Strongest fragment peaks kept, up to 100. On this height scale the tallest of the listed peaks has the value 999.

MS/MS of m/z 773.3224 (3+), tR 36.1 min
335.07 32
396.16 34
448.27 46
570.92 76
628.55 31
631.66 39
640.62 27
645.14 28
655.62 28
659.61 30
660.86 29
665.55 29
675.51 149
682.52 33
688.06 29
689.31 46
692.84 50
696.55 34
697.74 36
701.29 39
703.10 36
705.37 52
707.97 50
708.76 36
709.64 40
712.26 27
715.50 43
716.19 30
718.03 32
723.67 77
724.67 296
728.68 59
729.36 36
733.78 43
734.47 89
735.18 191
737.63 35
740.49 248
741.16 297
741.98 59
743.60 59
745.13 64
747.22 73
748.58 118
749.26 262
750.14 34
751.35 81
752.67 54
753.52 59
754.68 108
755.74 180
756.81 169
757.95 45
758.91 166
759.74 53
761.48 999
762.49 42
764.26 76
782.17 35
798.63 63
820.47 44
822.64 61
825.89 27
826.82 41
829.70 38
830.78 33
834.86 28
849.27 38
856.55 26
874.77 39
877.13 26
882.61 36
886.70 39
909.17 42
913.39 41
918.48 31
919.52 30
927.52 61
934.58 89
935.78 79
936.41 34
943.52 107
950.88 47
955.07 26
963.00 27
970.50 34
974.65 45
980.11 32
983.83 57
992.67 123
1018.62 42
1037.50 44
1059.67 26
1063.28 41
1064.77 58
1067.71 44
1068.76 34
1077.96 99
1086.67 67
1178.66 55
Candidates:
1. RAS(ph)VSTNQDTDENDQELGMK	outside chance, 35%
2. RASVS(ph)TNQDTDENDQELGMK	outside chance, 30%
3. RASVSTNQDT(ph)DENDQELGMK	outside chance, 20%
4. RASVST(ph)NQDTDENDQELGMK	outside chance, 10%
Protein's organism: Mus musculus
Neutral mass: 2316.945 Da
Peaks accounted for, taking the likeliest candidate: y4 448.27, y6 705.37, y7 820.47, y8 934.58, y13^2 761.48, b17^2 992.67, b17-H3PO4^2 943.52

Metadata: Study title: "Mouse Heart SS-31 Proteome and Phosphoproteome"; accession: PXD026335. Sample organism: Mus musculus. The sample: material: heart; extract: phosphopeptide enrichment (Fe-IMAC); method: LTQ Orbitrap Velos, CID ion trap MS/MS. Protease used: trypsin. MS/MS fragmentation: CID. Fragment masses are of low resolution, good to about 0.5 m/z.